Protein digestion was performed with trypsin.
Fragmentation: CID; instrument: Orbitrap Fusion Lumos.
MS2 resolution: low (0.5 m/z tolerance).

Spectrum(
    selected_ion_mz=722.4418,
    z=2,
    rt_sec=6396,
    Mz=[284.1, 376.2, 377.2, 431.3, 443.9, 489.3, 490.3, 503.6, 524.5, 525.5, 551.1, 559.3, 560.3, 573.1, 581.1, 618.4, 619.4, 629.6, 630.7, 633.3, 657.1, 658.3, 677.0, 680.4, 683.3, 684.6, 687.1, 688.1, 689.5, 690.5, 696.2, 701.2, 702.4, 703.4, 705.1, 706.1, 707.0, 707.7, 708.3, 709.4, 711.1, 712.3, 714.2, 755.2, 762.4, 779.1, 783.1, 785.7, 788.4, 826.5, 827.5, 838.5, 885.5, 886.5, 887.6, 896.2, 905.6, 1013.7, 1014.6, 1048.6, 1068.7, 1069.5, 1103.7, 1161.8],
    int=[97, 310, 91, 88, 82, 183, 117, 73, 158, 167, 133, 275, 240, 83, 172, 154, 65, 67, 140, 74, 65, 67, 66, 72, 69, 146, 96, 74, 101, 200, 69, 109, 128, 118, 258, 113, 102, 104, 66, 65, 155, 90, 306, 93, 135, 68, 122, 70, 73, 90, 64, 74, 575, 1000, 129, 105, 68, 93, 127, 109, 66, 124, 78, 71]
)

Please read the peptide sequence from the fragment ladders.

Neutral mass 1442.869 Da (precursor m/z 722.4418, 2+).

We read the y series from the C-terminus, starting from water plus a proton (19.018):
y1 376.2: +357.2 = K(+229.16)
y2 489.3: +113.1 = L/I
y3 618.4: +129.1 = E
y4 689.5: +71.1 = A
y5 788.4: +98.9 = V
y6 885.5: +97.1 = P
y7 1013.7: +128.2 = Q
Gap from the last y ion to MH+: 430.2 = a gap, left open

The b ladder begins at 1.007 (a proton) and is read from the N-terminus:
b? 284.1: +283.1 = a gap (could be P + W, in either order)
b? 431.3: +147.2 = F
b? 559.3: +128.0 = Q
b? 826.5: +267.2 = a gap, left open
b? 1068.7: +242.2 = a gap (could be E + L/I, or N + Q, in either order)
Delta mass, final b ion to full peptide (MH+ minus water): 357.2 = K(+229.16)

Result: <283.1>FQPVAELK(tmt), incomplete where a mass is shown. L is written for L/I.

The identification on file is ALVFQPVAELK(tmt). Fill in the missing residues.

ALV accounts for the 283.1 gap (calc. 283.190).
The peptide's calculated mass is 1442.870 Da.

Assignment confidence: 99%
Annotation: 284.1 -> b3; 376.2 -> y1; 377.2 -> y1 13C; 431.3 -> b4; 489.3 -> y2; 559.3 -> b5; 581.1 -> y8^2; 618.4 -> y3; 619.4 -> y3 13C; 687.1 -> y10^2; 689.5 -> y4; 714.2 -> precursor-NH3^2; 788.4 -> y5; 826.5 -> b8; 885.5 -> y6; 1013.7 -> y7; 1068.7 -> b10